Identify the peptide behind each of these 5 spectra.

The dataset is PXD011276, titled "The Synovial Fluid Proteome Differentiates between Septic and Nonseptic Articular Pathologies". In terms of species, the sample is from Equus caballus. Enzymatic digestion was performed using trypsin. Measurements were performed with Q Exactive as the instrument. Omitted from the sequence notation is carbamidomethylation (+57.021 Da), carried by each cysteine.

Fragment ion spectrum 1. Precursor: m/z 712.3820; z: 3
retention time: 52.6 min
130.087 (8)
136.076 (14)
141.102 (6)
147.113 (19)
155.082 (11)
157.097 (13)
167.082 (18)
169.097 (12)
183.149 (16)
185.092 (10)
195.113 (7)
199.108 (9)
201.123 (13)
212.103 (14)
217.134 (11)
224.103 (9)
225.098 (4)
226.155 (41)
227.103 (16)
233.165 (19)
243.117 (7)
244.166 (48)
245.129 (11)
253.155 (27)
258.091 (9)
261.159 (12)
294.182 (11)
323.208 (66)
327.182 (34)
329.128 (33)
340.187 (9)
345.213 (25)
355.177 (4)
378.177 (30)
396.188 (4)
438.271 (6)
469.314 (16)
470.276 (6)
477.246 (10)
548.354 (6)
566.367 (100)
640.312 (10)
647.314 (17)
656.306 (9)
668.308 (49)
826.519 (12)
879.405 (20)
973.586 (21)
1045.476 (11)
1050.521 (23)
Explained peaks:
147.113 → y1
244.166 → y2
469.314 → y4
566.367 → y5
826.519 → y7
973.586 → y8
258.091 → b2
329.128 → b3
668.308 → b6
879.405 → b9
130.087 → y1-NH3
226.155 → y2-H2O
1045.476 → b11-H2O
640.312 → a6
212.103 → internal PGG
323.208 → internal PPK
340.187 → internal PEL
396.188 → internal PGGPS
470.276 → internal FPPK
Peptide: CPAPELPGGPSVFIFPPKPK, probability 0.99
Share of listed intensity explained: 54%
Bonds covered: 10 of 19
Species: Equus caballus

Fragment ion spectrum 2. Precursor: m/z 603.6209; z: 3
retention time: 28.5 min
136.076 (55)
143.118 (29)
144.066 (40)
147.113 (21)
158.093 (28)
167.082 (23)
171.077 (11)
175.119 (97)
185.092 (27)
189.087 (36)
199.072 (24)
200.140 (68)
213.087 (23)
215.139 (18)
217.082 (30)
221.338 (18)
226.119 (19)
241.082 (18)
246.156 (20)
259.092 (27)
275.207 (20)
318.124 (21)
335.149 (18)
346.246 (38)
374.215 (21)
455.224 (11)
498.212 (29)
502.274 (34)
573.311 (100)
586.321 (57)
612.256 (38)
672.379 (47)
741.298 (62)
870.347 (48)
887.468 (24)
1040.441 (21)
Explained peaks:
175.119 → y1
246.156 → y2
374.215 → y3
502.274 → y4
573.311 → y5
672.379 → y6
887.468 → y8
217.082 → b2
158.093 → y1-NH3
199.072 → b2-H2O
189.087 → a2
Peptide: DTLTSM(ox)QESQVAQQAR, probability 0.99
Share of listed intensity explained: 38%
Bonds covered: 8 of 15
Species: Equus caballus

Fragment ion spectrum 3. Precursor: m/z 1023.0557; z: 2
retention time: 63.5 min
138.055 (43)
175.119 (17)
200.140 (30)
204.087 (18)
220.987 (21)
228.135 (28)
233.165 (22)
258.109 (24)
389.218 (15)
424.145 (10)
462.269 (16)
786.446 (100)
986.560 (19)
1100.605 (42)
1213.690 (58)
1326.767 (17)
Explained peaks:
175.119 → y1
462.269 → y4
786.446 → y7
986.560 → y9
1100.605 → y10
1213.690 → y11
1326.767 → y12
389.218 → b3
233.165 → a2
200.140 → internal LN-CO
228.135 → internal LN
258.109 → internal QE
Peptide: LFQENSILNSLPLNSLSR, probability 0.90
Share of listed intensity explained: 81%
Bonds covered: 8 of 17

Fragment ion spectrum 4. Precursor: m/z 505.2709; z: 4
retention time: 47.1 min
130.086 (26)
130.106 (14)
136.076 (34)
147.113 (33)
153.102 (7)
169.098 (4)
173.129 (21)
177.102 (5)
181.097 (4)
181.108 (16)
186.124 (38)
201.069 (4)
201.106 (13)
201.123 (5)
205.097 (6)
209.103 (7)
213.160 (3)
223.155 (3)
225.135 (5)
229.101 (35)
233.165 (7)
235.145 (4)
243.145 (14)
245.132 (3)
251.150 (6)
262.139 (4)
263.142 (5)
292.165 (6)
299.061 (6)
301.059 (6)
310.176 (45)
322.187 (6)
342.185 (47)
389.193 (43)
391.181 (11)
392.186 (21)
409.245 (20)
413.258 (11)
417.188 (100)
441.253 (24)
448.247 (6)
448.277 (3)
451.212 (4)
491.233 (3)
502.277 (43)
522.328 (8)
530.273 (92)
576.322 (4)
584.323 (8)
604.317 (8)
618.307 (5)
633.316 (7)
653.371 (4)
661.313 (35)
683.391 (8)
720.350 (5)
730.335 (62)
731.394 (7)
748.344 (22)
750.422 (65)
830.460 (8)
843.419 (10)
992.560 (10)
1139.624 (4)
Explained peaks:
147.113 → y1
310.176 → y2
409.245 → y3
522.328 → y4
653.371 → y5
750.422 → y6
992.560 → y9
1139.624 → y10
130.086 → y1-NH3
292.165 → y2-H2O
417.188 → b4-H2O
530.273 → b5-H2O
661.313 → b6-H2O
748.344 → b7-H2O
169.098 → internal PA
173.129 → internal SL-CO
177.102 → internal FG-CO
181.108 → internal AH-CO
186.124 → internal GK
201.106 → internal PM-CO
201.123 → internal SL
205.097 → internal FG
209.103 → internal AH
213.160 → internal IV
223.155 → internal HL-CO
229.101 → internal PM
235.145 → internal VY-CO
243.145 → internal GGK
245.132 → internal LM
251.150 → internal HL
263.142 → internal VY
322.187 → internal AHL
342.185 → internal PMI
441.253 → internal PMIV
604.317 → internal PMIVY
136.076 → imm. Y
Peptide: EPAHLMSLFGGKPMIVYK, probability 0.90
Share of listed intensity explained: 70%
Bonds covered: 8 of 17
Species: Equus caballus

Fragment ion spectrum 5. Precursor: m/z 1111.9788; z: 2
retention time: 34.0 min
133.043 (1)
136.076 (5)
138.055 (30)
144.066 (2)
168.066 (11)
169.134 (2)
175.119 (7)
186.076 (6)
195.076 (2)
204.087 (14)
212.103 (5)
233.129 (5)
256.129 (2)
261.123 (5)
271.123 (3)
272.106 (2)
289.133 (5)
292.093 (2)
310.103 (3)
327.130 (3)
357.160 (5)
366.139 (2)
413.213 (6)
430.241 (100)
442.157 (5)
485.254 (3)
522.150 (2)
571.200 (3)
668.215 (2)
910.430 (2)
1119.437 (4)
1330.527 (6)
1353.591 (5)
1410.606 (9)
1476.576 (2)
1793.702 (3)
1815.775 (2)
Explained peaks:
175.119 → y1
430.241 → y4
910.430 → y8
1353.591 → y11
1410.606 → y12
212.103 → b2
327.130 → b3
1476.576 → b12
1793.702 → b15
413.213 → y4-NH3
195.076 → b2-NH3
310.103 → b3-NH3
668.215 → b6-NH3
256.129 → internal PGT
442.157 → internal PDND
571.200 → internal PDNDE
133.043 → imm. C(cam)
136.076 → imm. Y
Peptide: NPDNDEKGPWCYTTDPGTR, probability 0.90
Share of listed intensity explained: 60%
Bonds covered: 8 of 18
Species: Equus caballus